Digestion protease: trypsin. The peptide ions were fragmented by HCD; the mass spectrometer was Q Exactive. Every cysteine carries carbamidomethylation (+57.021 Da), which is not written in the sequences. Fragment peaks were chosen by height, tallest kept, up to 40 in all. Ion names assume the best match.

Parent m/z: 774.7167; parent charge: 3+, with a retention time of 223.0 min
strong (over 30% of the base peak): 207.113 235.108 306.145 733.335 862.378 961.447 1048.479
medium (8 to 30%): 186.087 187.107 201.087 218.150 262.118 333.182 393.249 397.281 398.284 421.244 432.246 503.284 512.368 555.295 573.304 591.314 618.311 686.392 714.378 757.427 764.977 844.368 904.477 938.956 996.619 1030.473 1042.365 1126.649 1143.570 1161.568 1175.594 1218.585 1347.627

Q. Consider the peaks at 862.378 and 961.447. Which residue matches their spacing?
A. Gap of 99.069 observed, consistent with residue mass 99.068 for valine (V).

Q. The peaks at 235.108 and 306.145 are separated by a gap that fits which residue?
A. The difference is 71.037, which corresponds to alanine (A), residue mass 71.037.

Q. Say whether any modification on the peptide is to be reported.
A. No, none to report.

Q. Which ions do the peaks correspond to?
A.
- SV internal, 187.11
- AE internal, 201.09
- a2, 207.11
- y2, 218.15
- b2, 235.11
- b3, 306.15
- y4, 432.25
- y5, 503.28
- b6-H2O, 573.30
- b6, 591.31
- y6, 618.31
- b7-H2O, 686.39
- y7, 733.34
- b8-H2O, 757.43
- y8-H2O, 844.37
- y8, 862.38
- b9, 904.48
- y9, 961.45
- y10-H2O, 1030.47
- y10, 1048.48
- b12-H2O, 1143.57
- b12, 1161.57
- y12, 1218.59
- y13, 1347.63

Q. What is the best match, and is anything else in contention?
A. SFALTALAEAEGISVEDDAVDAK
Reliability: very high
Competing matches: -

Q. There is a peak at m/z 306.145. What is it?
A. mz=306.145; ion=b3; description=the first 3 residues (SFA), charge 1+